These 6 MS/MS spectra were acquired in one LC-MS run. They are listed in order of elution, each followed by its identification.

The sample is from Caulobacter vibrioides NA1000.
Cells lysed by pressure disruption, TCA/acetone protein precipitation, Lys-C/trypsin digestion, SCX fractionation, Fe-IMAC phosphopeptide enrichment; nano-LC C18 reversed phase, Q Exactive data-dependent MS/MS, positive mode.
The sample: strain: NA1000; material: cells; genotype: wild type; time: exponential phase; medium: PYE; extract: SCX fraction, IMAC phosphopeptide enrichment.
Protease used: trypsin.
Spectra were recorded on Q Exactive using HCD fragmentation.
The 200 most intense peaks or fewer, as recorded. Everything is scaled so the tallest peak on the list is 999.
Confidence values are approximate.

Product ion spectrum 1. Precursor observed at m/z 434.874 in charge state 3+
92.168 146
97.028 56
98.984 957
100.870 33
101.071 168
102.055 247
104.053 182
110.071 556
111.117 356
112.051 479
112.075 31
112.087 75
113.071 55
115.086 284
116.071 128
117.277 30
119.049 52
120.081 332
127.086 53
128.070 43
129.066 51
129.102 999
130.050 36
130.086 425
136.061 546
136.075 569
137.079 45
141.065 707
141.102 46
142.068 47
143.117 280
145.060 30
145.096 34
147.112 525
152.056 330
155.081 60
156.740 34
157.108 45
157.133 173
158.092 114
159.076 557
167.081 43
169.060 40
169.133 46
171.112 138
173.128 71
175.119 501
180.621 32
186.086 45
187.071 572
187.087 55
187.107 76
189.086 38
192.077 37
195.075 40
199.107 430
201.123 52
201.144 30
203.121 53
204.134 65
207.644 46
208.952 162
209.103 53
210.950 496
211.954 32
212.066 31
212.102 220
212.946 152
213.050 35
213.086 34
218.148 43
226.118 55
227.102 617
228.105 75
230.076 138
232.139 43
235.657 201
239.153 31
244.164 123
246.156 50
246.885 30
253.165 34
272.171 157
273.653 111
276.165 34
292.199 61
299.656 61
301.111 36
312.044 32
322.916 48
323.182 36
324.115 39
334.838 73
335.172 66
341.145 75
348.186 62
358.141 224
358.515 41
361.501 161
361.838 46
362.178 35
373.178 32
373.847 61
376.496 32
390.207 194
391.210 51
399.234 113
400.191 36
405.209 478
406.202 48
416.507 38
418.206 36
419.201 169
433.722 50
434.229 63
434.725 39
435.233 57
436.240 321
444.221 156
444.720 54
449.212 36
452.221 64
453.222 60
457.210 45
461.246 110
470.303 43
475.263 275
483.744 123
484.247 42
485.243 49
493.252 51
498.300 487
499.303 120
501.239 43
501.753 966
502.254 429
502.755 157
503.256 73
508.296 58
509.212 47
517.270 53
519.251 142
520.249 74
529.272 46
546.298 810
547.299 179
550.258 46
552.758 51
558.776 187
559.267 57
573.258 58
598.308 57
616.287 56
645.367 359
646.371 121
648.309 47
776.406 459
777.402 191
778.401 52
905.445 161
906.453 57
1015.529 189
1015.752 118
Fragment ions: 102.055 imm E; 104.053 imm M; 112.087 imm R-NH3; 129.102 y1-H2O+; 130.086 y1-NH3+; 147.112 y1+; 159.076 a2+; 169.060 b2-H2O+; 187.071 b2+; 273.653 y5++; 301.111 b3+; 334.838 y9+++; 335.172 y9+++ 13C; 341.145 internal NPE; 358.141 internal PEM; 400.191 internal AGRD; 444.221 y8-H2O++; 444.720 y8-H2O++ 13C; 457.210 internal PEMV; 475.263 y4+; 501.753 y9++; 502.254 y9++ 13C; 502.755 y9++ 13C2; 503.256 y9++ 13C3; 529.272 y5-NH3+; 546.298 y5+; 547.299 y5+ 13C; 550.258 y10-NH3++; 558.776 y10++; 616.287 y11++; 645.367 y6+; 646.371 y6+ 13C; 776.406 y7+; 905.445 y8+; 906.453 y8+ 13C
Rank 1: ADNPEMVAGRDK, high, 99%
From protein: UDP-N-acetylmuramate--L-alanine ligase (murC, B8H086)
Taxon: Caulobacter vibrioides

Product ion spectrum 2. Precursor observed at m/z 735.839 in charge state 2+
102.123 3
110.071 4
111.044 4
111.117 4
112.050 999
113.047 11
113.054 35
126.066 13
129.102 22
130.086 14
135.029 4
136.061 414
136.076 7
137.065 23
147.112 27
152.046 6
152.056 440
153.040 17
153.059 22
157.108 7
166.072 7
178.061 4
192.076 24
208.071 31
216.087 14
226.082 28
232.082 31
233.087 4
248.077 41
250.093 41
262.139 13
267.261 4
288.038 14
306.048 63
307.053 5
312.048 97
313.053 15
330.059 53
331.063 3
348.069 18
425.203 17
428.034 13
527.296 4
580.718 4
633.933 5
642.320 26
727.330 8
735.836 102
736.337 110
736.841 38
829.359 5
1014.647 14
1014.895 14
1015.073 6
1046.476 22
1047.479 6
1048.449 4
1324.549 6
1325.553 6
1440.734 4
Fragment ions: 129.102 y1-H2O+; 130.086 y1-NH3+; 136.076 imm Y; 147.112 y1+; 262.139 y2+; 425.203 y3+; 527.296 b4+; 642.320 b5+; 727.330 precursor-NH3++; 735.836 precursor++; 736.337 precursor++ 13C; 736.841 precursor++ 13C2; 829.359 y7+; 1046.476 b9+; 1047.479 b9+ 13C; 1324.549 b11+; 1325.553 b11+ 13C
Rank 1: RQIEDTTSDYDK, fairly high, 90%
From protein: Chaperonin GroEL (groEL, B8H163)
Taxon: Caulobacter vibrioides

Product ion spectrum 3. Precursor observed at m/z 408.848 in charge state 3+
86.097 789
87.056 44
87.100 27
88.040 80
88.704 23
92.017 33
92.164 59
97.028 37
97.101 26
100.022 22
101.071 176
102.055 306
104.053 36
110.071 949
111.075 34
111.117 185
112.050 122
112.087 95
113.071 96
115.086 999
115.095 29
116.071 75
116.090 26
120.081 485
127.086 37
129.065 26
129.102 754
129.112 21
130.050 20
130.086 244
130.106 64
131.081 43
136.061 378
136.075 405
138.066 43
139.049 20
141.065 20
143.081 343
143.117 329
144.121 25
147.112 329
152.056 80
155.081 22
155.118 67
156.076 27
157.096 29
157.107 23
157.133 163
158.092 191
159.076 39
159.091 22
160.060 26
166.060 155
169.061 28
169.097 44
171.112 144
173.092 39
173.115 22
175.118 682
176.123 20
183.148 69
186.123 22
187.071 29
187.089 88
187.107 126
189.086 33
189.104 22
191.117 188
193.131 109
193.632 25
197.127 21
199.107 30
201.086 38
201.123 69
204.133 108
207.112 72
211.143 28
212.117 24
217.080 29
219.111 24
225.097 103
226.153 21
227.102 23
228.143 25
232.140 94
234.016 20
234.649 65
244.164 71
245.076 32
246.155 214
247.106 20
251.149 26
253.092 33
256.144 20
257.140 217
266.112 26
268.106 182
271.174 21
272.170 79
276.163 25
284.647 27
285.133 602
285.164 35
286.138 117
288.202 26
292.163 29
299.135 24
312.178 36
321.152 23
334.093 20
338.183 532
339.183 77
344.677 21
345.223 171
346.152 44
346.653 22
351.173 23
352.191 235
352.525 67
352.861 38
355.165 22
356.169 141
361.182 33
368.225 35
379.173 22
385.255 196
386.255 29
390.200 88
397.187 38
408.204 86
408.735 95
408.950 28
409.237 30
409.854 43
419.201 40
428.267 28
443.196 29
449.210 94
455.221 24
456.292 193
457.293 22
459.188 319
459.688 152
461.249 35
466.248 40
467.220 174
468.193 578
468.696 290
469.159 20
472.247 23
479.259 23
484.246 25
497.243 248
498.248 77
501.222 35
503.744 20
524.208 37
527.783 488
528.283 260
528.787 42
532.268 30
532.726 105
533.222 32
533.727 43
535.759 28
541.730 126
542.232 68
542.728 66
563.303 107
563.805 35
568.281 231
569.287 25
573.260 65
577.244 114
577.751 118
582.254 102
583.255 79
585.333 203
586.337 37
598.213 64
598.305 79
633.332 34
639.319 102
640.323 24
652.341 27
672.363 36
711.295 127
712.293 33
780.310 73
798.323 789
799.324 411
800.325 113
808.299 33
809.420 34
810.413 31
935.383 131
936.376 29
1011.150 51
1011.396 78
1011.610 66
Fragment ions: 88.040 imm D; 102.055 imm E; 110.071 imm H; 111.075 imm H 13C; 112.087 imm R-NH3; 115.086 a2+; 116.090 a2+ 13C; 120.081 imm F; 129.112 imm R; 136.075 imm Y; 143.081 b2+; 157.107 y1-H2O+; 158.092 y1-NH3+; 175.118 y1+; 176.123 y1+ 13C; 189.086 internal SE-CO; 191.117 internal AF-CO; 217.080 internal SE; 219.111 internal AF; 225.097 internal HS; 245.076 internal ED; 257.140 internal FH-CO; 285.133 internal FH; 286.138 internal FH 13C; 321.152 y2-NH3+; 338.183 y2+; 339.183 y2+ 13C; 356.169 internal AFH; 449.210 y3-H2O+; 459.188 y7-H2O++; 459.688 y7-H2O++ 13C; 467.220 y3+; 468.193 y7++; 468.696 y7++ 13C; 532.726 y8-H2O++; 541.730 y8++; 542.232 y8++ 13C; 542.728 y8++ 13C2; 577.244 y9++; 577.751 y9++ 13C; 582.254 y4+; 583.255 y4+ 13C; 711.295 y5+; 712.293 y5+ 13C; 780.310 y6-H2O+; 798.323 y6+; 799.324 y6+ 13C; 800.325 y6+ 13C2; 935.383 y7+
Rank 1: AAFHSEDEYR, high, 99%
From protein: Dihydroorotase (CCNA_00392, A0A0H3C5S1)
Taxon: Caulobacter vibrioides
Probably co-isolated: RAGPDAAEAPIR, 3+, precursor 408.55. Ions: 228.143 b2+; 285.164 b3+; 288.202 y2+; 385.255 y3+; 456.292 y4+; 497.243 b5+; 568.281 b6+; 585.333 y5+; 639.319 b7+

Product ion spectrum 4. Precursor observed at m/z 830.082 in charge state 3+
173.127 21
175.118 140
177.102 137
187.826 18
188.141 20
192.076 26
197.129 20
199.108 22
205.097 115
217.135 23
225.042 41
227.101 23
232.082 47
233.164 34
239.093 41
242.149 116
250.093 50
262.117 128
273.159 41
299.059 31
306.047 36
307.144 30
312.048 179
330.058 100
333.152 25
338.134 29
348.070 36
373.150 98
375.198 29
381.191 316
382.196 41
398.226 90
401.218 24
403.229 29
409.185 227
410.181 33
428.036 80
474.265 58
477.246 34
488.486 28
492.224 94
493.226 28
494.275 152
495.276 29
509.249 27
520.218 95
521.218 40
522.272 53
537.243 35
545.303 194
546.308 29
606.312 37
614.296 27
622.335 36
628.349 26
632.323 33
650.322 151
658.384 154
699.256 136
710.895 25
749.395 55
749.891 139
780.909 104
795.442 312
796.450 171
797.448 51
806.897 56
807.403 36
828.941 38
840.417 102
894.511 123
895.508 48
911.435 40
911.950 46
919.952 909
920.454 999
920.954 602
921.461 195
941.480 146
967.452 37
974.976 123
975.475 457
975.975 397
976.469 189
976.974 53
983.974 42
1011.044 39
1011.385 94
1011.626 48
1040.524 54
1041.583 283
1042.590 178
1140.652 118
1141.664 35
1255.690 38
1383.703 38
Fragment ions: 175.118 y1+; 177.102 a2+; 199.108 internal PE-CO; 205.097 b2+; 227.101 internal PE; 242.149 internal IQ; 262.117 b3+; 273.159 y5++; 381.191 a4+; 382.196 a4+ 13C; 398.226 y7++; 403.229 y3+; 409.185 b4+; 474.265 y4+; 494.275 a5+; 495.276 a5+ 13C; 522.272 b5+; 545.303 y5+; 546.308 y5+ 13C; 622.335 a6+; 628.349 y11++; 632.323 b6-H2O+; 650.322 b6+; 658.384 y6+; 749.395 y14++; 795.442 y7+; 796.450 y7+ 13C; 797.448 y7+ 13C2; 806.897 y15++; 807.403 y15++ 13C; 894.511 y8+; 895.508 y8+ 13C; 911.435 y17-NH3++; 919.952 y17++; 920.454 y17++ 13C; 920.954 y17++ 13C2; 921.461 y17++ 13C3; 974.976 y18-H2O++; 975.475 y18-NH3++; 975.975 y18-NH3++ 13C; 976.469 y18-NH3++ 13C2; 976.974 y18-NH3++ 13C3; 983.974 y18++; 1040.524 y19++; 1041.583 y9+; 1042.590 y9+ 13C; 1140.652 y10+; 1141.664 y10+ 13C; 1255.690 y11+
Rank 1: GFGFIQPEDGGQDVFVHIAAVER, high, 99%
From protein: Cold shock protein (cspC, D9HP82)
Taxon: Caulobacter vibrioides

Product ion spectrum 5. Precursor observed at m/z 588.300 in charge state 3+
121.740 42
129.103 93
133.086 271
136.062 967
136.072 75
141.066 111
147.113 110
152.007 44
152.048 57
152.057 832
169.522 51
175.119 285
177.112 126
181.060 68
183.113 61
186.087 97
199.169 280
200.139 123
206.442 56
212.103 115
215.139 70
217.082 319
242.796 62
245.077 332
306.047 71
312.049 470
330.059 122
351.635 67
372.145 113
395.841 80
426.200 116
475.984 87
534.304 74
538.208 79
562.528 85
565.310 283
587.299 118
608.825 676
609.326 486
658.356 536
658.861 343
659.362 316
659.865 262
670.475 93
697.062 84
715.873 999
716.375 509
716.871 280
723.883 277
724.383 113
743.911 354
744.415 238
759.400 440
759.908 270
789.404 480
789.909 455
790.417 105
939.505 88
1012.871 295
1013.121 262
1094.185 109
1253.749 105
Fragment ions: 175.119 y1+; 186.087 b3+; 565.310 y9++; 608.825 y10++; 609.326 y10++ 13C; 658.356 y11++; 658.861 y11++ 13C; 659.362 y11++ 13C2; 659.865 y11++ 13C3; 715.873 y12++; 716.375 y12++ 13C; 716.871 y12++ 13C2; 789.404 y13++; 789.909 y13++ 13C; 790.417 y13++ 13C2
Rank 1: GGAFDVSGEIAREWLR, fairly high, 90%
From protein: site-specific DNA-methyltransferase (adenine-specific) (CCNA_00869, A0A0H3C6H9)
Taxon: Caulobacter vibrioides

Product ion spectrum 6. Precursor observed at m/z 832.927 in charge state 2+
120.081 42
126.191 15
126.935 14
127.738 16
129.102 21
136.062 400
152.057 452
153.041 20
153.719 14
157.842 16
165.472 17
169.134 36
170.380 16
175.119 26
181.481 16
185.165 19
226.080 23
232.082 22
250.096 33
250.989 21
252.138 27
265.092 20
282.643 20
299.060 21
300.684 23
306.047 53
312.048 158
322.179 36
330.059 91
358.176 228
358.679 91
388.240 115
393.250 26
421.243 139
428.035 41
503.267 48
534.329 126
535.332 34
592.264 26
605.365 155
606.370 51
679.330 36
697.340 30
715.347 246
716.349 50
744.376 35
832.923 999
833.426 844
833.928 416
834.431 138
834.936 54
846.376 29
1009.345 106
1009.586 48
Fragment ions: 175.119 y1+; 322.179 b3+; 388.240 y3+; 393.250 a4+; 421.243 b4+; 503.267 y4+; 534.329 b5+; 535.332 b5+ 13C; 605.365 b6+; 606.370 b6+ 13C; 697.340 y6-H2O+; 715.347 y6+; 716.349 y6+ 13C; 832.923 precursor++; 833.426 precursor++ 13C; 833.928 precursor++ 13C2; 834.431 precursor++ 13C3
Rank 1: [Gln->pyro-Glu]-QLPVLAMVDPDDRGR, high, 99%
From protein: Response regulator PleD (pleD, B8GZM2)
Taxon: Caulobacter vibrioides